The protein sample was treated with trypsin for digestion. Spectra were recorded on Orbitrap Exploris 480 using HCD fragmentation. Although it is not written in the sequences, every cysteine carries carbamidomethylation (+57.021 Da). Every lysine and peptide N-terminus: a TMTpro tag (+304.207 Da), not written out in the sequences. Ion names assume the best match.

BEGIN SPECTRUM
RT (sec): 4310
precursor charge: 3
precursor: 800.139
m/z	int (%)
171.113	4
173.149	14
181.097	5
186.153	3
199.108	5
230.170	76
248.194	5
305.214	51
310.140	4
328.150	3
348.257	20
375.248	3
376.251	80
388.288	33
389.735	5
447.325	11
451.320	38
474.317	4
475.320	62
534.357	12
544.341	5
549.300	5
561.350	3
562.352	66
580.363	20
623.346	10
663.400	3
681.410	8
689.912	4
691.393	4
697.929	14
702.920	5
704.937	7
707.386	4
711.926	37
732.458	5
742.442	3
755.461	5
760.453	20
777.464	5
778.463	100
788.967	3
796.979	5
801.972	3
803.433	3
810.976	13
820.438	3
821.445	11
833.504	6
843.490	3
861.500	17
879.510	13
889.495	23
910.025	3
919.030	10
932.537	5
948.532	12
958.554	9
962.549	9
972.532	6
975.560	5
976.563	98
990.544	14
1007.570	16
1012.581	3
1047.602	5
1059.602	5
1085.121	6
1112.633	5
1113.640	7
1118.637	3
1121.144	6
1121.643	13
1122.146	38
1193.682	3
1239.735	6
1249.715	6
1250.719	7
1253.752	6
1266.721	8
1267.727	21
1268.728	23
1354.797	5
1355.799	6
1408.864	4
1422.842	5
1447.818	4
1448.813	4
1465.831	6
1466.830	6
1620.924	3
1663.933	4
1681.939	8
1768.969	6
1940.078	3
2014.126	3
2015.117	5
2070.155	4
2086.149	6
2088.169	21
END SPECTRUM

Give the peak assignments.
| m/z | ion |
|---|---|
| 778.46 | y4 |
| 976.56 | y6 |
| 376.25 | b1 |
| 562.35 | b3 |
| 475.32 | b2 |
| 305.21 | whole tag |
| 451.32 | y1 |
| 711.93 | b8(2+) |
| 889.50 | b6 |
| 760.45 | b5 |
| 348.26 | a1 |
| 580.36 | y2 |
| 861.50 | y5-H2O |
| 990.54 | b7 |
| 810.98 | b10(2+) |
| 879.51 | y5 |
| 534.36 | a3 |
| 447.33 | a2 |
| 919.03 | y11(2+) |
| 958.55 | y6-H2O |
| 962.55 | y12(2+) |
| 681.41 | y3 |
| 704.94 | y7(2+) |
| 972.53 | b7-H2O |
| 389.74 | y4(2+) |
| 544.34 | b3-H2O |
| 199.11 | internal PT |
| 1422.84 | b8 |
| 181.10 | internal PT-H2O |
| 732.46 | a5 |
| 755.46 | y8(2+) |
| 702.92 | b8-H2O(2+) |
| 171.11 | internal PT-CO |
| 310.14 | internal PTE-H2O |
| 1408.86 | y7 |
| 328.15 | internal PTE |
| 742.44 | b5-H2O |
| 663.40 | y3-H2O |
| 910.03 | b12(2+) |
| 801.97 | b10-H2O(2+) |

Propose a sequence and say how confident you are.
1. AVSPTETKPTPTEK: very strong

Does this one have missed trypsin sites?
Missed cleavages: none.

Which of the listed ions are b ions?
b1, b2, b3, b5, b6, b7, b8, b10 and b12.

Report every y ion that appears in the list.
y1, y2, y3, y4, y5, y6, y7, y8, y11 and y12.